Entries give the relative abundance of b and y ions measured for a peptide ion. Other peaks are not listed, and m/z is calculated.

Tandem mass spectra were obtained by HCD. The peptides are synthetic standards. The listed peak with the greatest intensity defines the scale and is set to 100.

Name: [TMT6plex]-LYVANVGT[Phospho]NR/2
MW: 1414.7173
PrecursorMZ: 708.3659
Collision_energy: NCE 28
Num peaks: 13
175.119 32 y1+
289.162 100 y2+
343.254 48 b1+
506.318 29 b2+
605.386 28 b3+
676.423 32 b4+
740.309 3 y6+
790.466 20 b5+
811.346 6 y7+
889.534 23 b6+
910.414 4 y8+
946.556 7 b7+
1073.478 5 y9+

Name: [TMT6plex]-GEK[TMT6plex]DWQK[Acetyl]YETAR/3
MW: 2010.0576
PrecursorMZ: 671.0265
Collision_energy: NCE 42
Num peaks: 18
175.119 70 y1+
246.156 11 y2+
287.192 9 b1+
347.204 31 y3+
387.250 6 b3++
416.234 13 b2+
444.763 100 b4++
476.246 7 y4+
537.803 15 b5++
601.832 43 b6++
639.310 18 y5+
686.885 26 b7++
809.415 17 y6+
832.938 9 b9++
888.519 17 b4+
937.474 10 y7+
1123.553 53 y8+
1238.580 7 y9+

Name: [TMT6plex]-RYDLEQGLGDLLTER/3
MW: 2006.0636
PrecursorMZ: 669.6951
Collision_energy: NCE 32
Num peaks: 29
175.119 31 y1+
193.639 3 b1++
304.162 3 y2+
332.684 98 b3++
389.226 5 b4++
405.209 10 y3+
453.748 42 b5++
517.777 31 b6++
518.293 30 y4+
546.288 46 b7++
551.299 2 y10++
602.830 26 b8++
631.377 58 y5+
664.362 56 b3+
688.854 100 b10++
745.396 27 b11++
746.404 21 y6+
777.446 3 b4+
801.938 16 b12++
803.426 62 y7+
852.462 9 b13++
906.488 13 b5+
916.510 14 y8+
916.983 15 b14++
973.531 36 y9+
1034.547 4 b6+
1091.568 8 b7+
1101.590 12 y10+
1343.717 22 y12+

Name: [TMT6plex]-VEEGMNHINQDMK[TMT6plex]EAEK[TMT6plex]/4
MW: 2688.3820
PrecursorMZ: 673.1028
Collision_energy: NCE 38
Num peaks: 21
329.239 13 b1+
376.276 18 y1+
458.281 15 b2+
505.318 7 y2+
513.747 16 b7++
531.832 3 y5++
570.289 4 b8++
576.355 15 y3+
587.324 100 b3+
597.352 29 y6++
627.311 3 b9++
644.345 36 b4+
654.865 8 y7++
705.398 11 y4+
718.895 11 y8++
748.854 2 b11++
775.386 40 b5+
775.916 30 y9++
832.458 12 y10++
889.429 85 b6+
1026.488 5 b7+

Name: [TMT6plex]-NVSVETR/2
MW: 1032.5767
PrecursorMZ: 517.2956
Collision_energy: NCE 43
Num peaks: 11
175.119 57 y1+
276.167 100 y2+
344.213 39 b1+
405.209 4 y3+
443.282 30 b2+
504.278 4 y4+
530.314 63 b3+
591.310 10 y5+
629.382 28 b4+
690.378 8 y6+
758.425 27 b5+